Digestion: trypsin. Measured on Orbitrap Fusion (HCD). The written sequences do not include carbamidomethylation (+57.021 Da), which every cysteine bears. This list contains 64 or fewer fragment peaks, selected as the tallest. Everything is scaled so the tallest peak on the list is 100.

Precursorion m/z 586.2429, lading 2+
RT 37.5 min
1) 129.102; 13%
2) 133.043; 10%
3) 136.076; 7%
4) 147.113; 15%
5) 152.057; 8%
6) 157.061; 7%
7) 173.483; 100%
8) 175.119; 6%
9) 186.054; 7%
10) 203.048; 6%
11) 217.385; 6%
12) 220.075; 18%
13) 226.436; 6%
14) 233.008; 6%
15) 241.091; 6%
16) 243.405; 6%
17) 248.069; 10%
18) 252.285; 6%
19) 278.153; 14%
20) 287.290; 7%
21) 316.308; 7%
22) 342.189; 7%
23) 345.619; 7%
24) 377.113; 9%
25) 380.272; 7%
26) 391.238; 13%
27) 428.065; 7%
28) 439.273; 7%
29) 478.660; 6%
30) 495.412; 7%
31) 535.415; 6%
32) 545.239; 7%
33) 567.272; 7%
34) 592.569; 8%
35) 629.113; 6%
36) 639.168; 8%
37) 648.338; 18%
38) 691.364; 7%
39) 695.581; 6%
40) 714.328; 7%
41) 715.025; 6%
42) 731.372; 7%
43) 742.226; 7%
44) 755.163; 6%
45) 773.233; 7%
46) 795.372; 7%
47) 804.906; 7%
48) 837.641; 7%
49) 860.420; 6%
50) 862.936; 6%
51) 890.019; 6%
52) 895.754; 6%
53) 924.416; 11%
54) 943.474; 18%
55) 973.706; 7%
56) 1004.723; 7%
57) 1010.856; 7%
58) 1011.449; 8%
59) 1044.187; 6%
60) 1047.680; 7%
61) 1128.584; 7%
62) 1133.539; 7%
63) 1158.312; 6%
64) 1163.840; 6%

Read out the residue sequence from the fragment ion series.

With m/z 586.2429 and charge 2+, the precursor has a neutral mass of 1170.471 Da.

The y series goes from the C-terminus, and its starting value is water plus a proton (19.018):
y1 147.113: +128.095 = K
y2 278.153: +131.040 = M
y3 391.238: +113.085 = L/I
y 648.338: +257.100 = a gap, perhaps A + W, or C(+57.02) + P, or E + Q
y 795.372: +147.034 = M(+15.99)
y 924.416: +129.044 = E
y 1011.449: +87.033 = S
Difference between MH+ and the last y ion: 160.03 = C(+57.02)

The b-ion series, read from the N-terminus, with a start of 1.007 (one proton):
b2 248.069: +247.062 = a gap, perhaps C(+57.02) + S
b3 377.113: +129.044 = E

What the steps support is CSEM[+15.9949]<gap 257.100>LMK; they leave the rest open. Any L could be I.

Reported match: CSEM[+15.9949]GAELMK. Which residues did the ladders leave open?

257.100 = GAE (calculated 257.101)
Calculated mass 1170.472 Da; observed 1170.471 Da.

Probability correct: 99%
Assigned peaks: 147.113: y1, 278.153: y2, 391.238: y3, 648.338: y6, 795.372: y7, 924.416: y8, 1011.449: y9, 248.069: b2, 377.113: b3, 129.102: y1-H2O, 731.372: y7-CH4SO, 860.420: y8-CH4SO, 133.043: a1, 220.075: a2